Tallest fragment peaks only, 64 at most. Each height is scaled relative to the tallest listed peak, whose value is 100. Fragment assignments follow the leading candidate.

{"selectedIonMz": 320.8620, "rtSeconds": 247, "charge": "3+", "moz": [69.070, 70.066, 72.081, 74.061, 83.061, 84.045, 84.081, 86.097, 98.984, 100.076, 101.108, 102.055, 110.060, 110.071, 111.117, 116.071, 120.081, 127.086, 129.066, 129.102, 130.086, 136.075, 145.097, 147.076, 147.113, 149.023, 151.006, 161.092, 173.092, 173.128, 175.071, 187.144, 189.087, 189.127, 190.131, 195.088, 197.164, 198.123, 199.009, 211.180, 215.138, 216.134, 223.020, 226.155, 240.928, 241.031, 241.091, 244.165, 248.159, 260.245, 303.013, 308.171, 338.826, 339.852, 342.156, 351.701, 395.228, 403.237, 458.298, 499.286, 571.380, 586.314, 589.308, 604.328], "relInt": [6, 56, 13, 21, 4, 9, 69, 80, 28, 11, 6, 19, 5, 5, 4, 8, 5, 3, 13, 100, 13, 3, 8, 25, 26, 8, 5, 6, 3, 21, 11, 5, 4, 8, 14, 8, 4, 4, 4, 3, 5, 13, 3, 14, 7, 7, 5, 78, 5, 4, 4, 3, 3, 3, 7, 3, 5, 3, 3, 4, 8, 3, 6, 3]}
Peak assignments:
* 147.113 = y1
* 74.061 = y1++
* 244.165 = y2
* 458.298 = y4
* 571.380 = y5
* 175.071 = b2
* 604.328 = b6
* 129.102 = y1-H2O
* 130.086 = y1-NH3
* 226.155 = y2-H2O
* 586.314 = b6-H2O
* 147.076 = a2
* 70.066 = P immonium
* 84.081 = K-NH3 immonium
* 86.097 = L/I immonium
* 101.108 = K immonium
Match: SSSKITIPK, probability 99%
Calculated monoisotopic mass: 959.5651 Da
Backbone bonds with an ion: 6 of 8
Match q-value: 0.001
Organism: Homo sapiens
Neutral mass: 959.564 Da

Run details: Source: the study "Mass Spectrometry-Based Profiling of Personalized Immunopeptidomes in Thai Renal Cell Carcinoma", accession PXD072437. Sample from Homo sapiens. Tissue pulverised and lysed; HLA class I complexes immunopurified with W6/32 antibody on Protein G; peptides eluted in 10% acetic acid; offline RP-HPLC into 11 pooled fractions; nano LC-MS/MS on Q Exactive, label-free. Recorded for this sample: material: kidney tumour tissue; clinical group: renal cell carcinoma; extract: HLA class I immunopeptides (W6/32 immunoprecipitation); fraction: 11. The workflow contained no protease digestion step. The experiment used Q Exactive HF as its mass spectrometer.